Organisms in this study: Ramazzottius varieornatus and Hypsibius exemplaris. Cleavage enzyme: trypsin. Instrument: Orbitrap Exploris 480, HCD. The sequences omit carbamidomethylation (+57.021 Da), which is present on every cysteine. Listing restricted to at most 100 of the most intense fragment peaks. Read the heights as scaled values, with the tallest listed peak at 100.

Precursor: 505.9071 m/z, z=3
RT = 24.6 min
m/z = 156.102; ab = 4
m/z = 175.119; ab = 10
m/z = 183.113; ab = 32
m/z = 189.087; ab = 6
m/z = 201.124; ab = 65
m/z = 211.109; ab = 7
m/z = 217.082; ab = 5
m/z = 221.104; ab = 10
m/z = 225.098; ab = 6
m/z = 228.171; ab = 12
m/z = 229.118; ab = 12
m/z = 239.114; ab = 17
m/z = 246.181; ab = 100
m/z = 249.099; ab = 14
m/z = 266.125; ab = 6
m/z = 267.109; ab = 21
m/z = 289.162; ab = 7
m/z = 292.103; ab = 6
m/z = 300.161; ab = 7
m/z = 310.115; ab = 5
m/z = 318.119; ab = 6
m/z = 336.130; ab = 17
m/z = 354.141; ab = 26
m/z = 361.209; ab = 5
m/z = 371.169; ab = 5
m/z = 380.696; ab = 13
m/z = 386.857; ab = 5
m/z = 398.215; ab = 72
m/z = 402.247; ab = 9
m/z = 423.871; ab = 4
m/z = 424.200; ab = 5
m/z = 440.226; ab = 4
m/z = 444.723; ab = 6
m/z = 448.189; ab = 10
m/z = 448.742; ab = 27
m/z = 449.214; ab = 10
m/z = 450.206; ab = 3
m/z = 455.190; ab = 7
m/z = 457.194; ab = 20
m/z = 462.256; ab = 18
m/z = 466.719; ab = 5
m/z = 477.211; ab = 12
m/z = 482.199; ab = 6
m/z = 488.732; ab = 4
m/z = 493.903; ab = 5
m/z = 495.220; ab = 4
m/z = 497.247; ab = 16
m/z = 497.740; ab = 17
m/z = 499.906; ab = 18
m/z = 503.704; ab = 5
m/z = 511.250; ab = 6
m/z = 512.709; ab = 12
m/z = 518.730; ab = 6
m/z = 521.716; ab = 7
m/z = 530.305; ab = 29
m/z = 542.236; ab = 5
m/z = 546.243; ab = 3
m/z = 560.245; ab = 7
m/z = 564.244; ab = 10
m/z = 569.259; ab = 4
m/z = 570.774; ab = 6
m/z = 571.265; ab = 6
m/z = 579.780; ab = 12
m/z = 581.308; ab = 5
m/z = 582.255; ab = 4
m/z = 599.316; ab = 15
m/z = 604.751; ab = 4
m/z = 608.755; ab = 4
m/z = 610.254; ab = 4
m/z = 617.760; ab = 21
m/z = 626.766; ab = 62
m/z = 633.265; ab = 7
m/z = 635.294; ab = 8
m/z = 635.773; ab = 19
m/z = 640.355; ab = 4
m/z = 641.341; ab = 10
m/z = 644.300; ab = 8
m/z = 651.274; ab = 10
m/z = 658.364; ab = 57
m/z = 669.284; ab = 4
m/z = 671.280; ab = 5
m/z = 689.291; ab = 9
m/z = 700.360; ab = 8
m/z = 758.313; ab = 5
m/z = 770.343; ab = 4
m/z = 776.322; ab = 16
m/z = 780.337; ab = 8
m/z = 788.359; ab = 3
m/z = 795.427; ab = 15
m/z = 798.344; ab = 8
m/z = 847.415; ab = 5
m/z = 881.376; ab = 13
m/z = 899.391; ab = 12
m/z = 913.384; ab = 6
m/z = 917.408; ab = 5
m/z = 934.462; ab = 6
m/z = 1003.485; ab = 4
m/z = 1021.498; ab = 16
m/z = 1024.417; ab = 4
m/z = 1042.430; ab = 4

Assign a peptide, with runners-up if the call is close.
1. EVEHSSFTHTDVK	99%

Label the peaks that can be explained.
int(TD-CO): 189.087
a2: 201.124
b2-H2O: 211.109
int(TD): 217.082
int(TH-H2O): 221.104
int(HS): 225.098
y2-H2O: 228.171
b2: 229.118
int(TH): 239.114
y2: 246.181
int(EH-H2O): 249.099
int(EH): 267.109
y5²⁺: 300.161
int(EHS-H2O): 336.130
int(EHS): 354.141
y3: 361.209
y10³⁺: 386.857
b8-H2O²⁺: 450.206
int(THTD): 455.190
y4: 462.256
b4-H2O: 477.211
b4: 495.220
p-H2O³⁺: 499.906
y9²⁺: 511.250
b9-H2O²⁺: 518.730
b5-H2O: 564.244
b10-H2O²⁺: 569.259
y10-H2O²⁺: 570.774
y10-NH3²⁺: 571.265
y10²⁺: 579.780
y5-H2O: 581.308
b5: 582.255
y5: 599.316
b11-H2O²⁺: 626.766
y11-H2O²⁺: 635.294
b11²⁺: 635.773
y11²⁺: 644.300
b6-H2O: 651.274
b6: 669.284
y6: 700.360
b7-H2O: 798.344
b8-H2O: 899.391
b8: 917.408
y8: 934.462
y9-H2O: 1003.485
y9: 1021.498